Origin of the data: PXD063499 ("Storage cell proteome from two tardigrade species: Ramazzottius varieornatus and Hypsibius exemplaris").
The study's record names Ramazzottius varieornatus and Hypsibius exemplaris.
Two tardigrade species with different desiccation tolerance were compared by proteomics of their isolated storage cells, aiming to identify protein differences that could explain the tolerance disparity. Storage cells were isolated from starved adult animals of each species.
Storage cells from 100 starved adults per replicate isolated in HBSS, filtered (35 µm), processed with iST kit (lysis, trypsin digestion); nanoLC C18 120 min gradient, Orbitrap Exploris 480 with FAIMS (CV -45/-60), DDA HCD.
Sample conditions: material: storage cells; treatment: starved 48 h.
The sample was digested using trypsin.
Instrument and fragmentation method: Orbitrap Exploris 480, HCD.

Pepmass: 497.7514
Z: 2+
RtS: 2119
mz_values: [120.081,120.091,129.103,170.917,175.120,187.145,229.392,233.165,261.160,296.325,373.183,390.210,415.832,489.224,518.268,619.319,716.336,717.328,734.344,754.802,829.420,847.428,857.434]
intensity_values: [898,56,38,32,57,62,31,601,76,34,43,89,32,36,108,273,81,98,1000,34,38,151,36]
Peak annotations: 175.120 = y1 | 390.210 = y3 | 518.268 = y4 | 619.319 = y5 | 734.344 = y6 | 847.428 = y7 | 261.160 = b2 | 373.183 = y3-NH3 | 716.336 = y6-H2O | 829.420 = y7-H2O | 233.165 = a2 | 120.081 = imm(F)
Sequence: FLDTQSQR
Estimated confidence: 0.99
Competing matches: n/a
PTMs: none | Elemental formula: C42H67N13O15 | Calculated mass: 993.4880 Da | Precursor error: +0.3 ppm | Source protein: NYN domain-containing protein (BV898_01040, A0A1W0XDF7) | Position in protein: 172-179 | Order taken from the database: S6-Q7